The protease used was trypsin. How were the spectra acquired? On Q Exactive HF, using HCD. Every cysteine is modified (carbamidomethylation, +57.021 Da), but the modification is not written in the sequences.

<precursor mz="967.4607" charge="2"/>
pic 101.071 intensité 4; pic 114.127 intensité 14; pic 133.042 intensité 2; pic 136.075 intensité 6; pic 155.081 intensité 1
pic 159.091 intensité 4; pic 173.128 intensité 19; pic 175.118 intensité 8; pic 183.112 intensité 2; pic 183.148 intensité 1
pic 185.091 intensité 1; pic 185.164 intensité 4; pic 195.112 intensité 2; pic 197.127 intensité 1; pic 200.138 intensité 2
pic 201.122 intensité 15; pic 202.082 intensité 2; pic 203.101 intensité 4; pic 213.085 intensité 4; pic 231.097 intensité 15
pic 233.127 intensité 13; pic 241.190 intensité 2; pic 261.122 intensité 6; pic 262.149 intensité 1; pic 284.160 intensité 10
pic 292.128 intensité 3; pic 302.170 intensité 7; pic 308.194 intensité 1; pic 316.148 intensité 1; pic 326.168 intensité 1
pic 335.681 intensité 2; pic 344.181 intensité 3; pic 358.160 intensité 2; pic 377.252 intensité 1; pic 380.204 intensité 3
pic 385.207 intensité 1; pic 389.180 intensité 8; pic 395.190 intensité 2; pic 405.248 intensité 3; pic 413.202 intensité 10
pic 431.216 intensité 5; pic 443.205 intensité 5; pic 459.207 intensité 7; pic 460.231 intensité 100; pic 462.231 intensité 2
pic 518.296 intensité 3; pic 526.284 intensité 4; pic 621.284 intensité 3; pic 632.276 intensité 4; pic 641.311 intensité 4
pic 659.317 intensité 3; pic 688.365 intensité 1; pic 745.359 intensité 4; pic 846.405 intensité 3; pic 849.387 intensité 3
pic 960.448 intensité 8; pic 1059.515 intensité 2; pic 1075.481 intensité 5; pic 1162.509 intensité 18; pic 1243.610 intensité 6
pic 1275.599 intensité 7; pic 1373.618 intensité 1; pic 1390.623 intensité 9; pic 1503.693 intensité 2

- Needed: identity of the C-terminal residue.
  R, that is, arginine.

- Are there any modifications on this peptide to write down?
  No, none to report.

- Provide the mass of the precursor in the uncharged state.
  From (m/z − 1.00728) × 2 we get 1932.907 Da.

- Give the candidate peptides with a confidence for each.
  SLTELDLSDNTLGDPGMR, probability 99%

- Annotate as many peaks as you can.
  460.231 is y4; 173.128 is a2; 1162.509 is y11; 201.122 is b2; 231.097 is int. TE; 284.160 is b3-H2O; 413.202 is b4-H2O; 1390.623 is y13; 960.448 is y9; 175.118 is y1; 1275.599 is y12; 459.207 is int. TELD; 302.170 is b3; 443.205 is y4-NH3; 1075.481 is y10; 431.216 is b4; 213.085 is int. DP; 641.311 is b6-H2O; 203.101 is int. TE-CO; 745.359 is y7; 632.276 is y6; 526.284 is b5-H2O; 659.317 is b6; 344.181 is int. LTE; 846.405 is y8; 358.160 is int. ELD; 1503.693 is y14; 183.112 is b2-H2O; 155.081 is int. PG; 1373.618 is y13-NH3; 185.091 is int. DP-CO; 326.168 is int. LTE-H2O; 316.148 is int. DLS

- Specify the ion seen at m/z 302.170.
  Peak at m/z 302.170, assigned b3: the first 3 residues (SLT), charge 1+.

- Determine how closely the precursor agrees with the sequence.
  By calculation the m/z is 967.4622, which means an error of -1.6 ppm.